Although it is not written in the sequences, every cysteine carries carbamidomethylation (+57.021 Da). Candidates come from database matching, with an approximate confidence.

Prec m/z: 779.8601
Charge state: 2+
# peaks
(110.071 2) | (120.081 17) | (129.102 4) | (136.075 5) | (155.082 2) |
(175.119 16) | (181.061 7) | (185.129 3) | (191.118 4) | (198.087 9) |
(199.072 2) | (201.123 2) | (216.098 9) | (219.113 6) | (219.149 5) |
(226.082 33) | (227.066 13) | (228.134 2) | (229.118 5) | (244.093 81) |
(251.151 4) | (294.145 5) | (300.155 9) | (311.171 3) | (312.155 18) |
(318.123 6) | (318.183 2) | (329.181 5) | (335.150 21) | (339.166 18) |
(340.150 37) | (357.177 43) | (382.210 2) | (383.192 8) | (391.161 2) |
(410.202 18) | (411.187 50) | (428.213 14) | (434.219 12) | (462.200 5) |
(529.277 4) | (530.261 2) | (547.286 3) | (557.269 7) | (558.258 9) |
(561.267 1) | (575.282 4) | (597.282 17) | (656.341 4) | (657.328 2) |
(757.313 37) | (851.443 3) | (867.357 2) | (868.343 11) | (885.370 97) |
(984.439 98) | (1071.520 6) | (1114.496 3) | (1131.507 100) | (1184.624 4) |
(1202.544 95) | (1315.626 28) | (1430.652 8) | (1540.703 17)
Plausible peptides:
1) QDIAFVQCYVCR, very high
Modifications: only the fixed ones
Chemical formula: C67H103N19O20S2
Precursor mass error: -0.8 ppm
Explained intensity: 89%
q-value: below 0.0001
Protein: Uncharacterized protein (NVIE_003190, A0A060HGP6)
Residues: 76-87
Precursor neutral mass: 1557.706 Da
Order not fixed by the main ion series: none
Fragment matches: 120.081 -> imm(F); 136.075 -> imm(Y); 175.119 -> y1; 185.129 -> internal-IA; 191.118 -> internal-AF-CO; 201.123 -> internal-DI-CO; 216.098 -> a2; 219.113 -> internal-AF; 226.082 -> b2-H2O; 227.066 -> b2-NH3; 228.134 -> internal-VQ; 229.118 -> internal-DI; 244.093 -> b2; 300.155 -> internal-DIA; 318.123 -> y2-NH3; 318.183 -> internal-AFV; 329.181 -> a3; 335.150 -> y2; 339.166 -> b3-H2O; 340.150 -> b3-NH3; 357.177 -> b3; 410.202 -> b4-H2O; 411.187 -> b4-NH3; 428.213 -> b4; 434.219 -> y3; 547.286 -> a5; 557.269 -> b5-H2O; 558.258 -> b5-NH3; 575.282 -> b5; 597.282 -> y4; 656.341 -> b6-H2O; 657.328 -> b6-NH3; 757.313 -> y5; 868.343 -> y6-NH3; 885.370 -> y6; 984.439 -> y7; 1131.507 -> y8; 1202.544 -> y9; 1315.626 -> y10; 1430.652 -> y11

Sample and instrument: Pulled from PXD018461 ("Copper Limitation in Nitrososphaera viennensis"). The specimen is from Nitrososphaera viennensis EN76. The sample: strain: EN76; material: cells; treatment: copper limitation (TETA chelator); time: 13 days; extract: TRIzol protein extract. Proteins were cut into peptides with trypsin. Data acquired on Q Exactive Plus. Fragment peaks have been charge-reduced to 1+ wherever their charge could be determined.